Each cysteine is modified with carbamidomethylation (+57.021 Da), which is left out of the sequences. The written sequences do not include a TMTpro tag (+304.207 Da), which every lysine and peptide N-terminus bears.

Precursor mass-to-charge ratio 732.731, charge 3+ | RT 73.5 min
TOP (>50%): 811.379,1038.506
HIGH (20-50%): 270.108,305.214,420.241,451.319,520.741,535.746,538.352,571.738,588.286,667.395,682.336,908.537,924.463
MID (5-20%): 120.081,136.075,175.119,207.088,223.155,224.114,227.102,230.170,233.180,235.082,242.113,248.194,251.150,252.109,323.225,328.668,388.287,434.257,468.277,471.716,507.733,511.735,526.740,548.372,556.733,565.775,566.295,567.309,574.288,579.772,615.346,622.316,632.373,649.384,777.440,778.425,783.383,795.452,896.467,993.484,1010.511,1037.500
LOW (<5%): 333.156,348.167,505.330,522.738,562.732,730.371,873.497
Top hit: DFDELNHILQESK
Estimated confidence: 99%
Chemical formula: C85[13C]14H156N20[15N]4O31
Theoretical neutral mass: 2195.1719 Da
Explained intensity: 60%
Bond coverage: 12 of 12
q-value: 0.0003
Protein: Similar to human chromosome 8 open reading frame 34 (C5h8orf34, D3ZPH6)
Protein's organism: Rattus norvegicus
Neutral mass: 2195.171 Da
Fragment assignments: 451.319 [y1 +K], 538.352 [y2 +S], 667.395 [y3 +E], 795.452 [y4 +Q], 908.537 [y5 +L], 420.241 [b1 +D], 567.309 [b2 +F], 682.336 [b3 +D], 811.379 [b4 +E], 924.463 [b5 +L], 1038.506 [b6 +N], 588.286 [b7²⁺ +H], 649.384 [y3-H2O], 777.440 [y4-H2O], 778.425 [y4-NH3], 579.772 [b7-NH3²⁺], 783.383 [a4], 896.467 [a5], 1010.511 [a6], 223.155 [HI-CO internal], 224.114 [NH-CO internal], 251.150 [HI internal], 252.109 [NH internal], 120.081 [immonium F], 305.214 [tag ion]

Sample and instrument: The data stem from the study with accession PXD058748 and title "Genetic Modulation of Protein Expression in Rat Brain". This sample is of Rattus norvegicus origin. Conditions of this sample: material: whole brain. Cleavage enzyme: trypsin. Spectra were recorded on Orbitrap Fusion using HCD fragmentation.